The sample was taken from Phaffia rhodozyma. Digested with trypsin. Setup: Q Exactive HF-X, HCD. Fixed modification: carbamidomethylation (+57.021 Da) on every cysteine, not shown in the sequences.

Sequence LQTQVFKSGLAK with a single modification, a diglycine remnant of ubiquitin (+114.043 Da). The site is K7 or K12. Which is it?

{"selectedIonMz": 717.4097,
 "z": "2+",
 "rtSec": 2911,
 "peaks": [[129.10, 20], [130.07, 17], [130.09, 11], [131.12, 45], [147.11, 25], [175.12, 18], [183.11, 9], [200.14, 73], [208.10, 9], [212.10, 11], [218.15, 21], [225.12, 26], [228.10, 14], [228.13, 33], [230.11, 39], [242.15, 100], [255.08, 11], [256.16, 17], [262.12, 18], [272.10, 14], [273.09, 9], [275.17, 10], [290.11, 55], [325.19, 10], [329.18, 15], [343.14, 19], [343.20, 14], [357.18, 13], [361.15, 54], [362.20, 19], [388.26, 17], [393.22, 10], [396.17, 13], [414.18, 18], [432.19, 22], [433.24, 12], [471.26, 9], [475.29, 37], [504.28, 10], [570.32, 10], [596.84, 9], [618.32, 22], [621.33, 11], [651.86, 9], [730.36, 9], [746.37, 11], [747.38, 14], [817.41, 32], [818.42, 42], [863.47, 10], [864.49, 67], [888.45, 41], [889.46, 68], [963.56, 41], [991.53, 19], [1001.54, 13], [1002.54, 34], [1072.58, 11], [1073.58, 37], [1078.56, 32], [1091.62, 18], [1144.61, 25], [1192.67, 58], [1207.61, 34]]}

The ion evidence from y1 at 147.11, y2 at 218.15 and y5 at 475.29 matches a modified K7 and not a modification on K12. Modification site K7, peptide LQTQVFK[GG]SGLAK.

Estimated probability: 99%
Peaks accounted for: 147.11 is y1 | 218.15 is y2 | 388.26 is y4 | 475.29 is y5 | 864.49 is y7 | 963.56 is y8 | 1091.62 is y9 | 1192.67 is y10 | 596.84 is y10²⁺ | 242.15 is b2 | 343.20 is b3 | 471.26 is b4 | 570.32 is b5 | 129.10 is y1-H2O | 130.09 is y1-NH3 | 200.14 is y2-H2O | 651.86 is y11-H2O²⁺ | 225.12 is b2-NH3 | 325.19 is b3-H2O | 329.18 is int(TQV)